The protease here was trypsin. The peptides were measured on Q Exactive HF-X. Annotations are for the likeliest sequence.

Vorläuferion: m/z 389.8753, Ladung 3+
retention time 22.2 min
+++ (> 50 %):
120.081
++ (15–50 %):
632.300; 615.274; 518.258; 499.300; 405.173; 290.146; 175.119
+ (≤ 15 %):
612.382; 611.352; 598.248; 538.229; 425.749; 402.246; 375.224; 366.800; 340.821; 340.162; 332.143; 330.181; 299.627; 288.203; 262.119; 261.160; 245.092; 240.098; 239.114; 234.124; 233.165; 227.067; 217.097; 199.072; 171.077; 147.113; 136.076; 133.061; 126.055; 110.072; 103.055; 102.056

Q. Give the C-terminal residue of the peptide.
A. Arginine [R].

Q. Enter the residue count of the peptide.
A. The peptide is 10 residues long.

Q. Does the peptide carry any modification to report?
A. No reportable modification.

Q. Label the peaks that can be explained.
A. 175.119: y1; 288.203: y2; 402.246: y3; 499.300: y4; 612.382: y5; 375.224: y6(2+); 425.749: y7(2+); 199.072: b2-H2O; 538.229: b5-H2O; 102.056: a1; 110.072: imm(H)

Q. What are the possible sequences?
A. ESTTHLPNLR
Confidence in the match: near certain, 99%

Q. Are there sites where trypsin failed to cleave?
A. No site was missed.

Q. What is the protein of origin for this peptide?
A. Phosphopantetheine adenylyltransferase (coaD, P9WPA5, Mycobacterium tuberculosis), residues 56 to 65.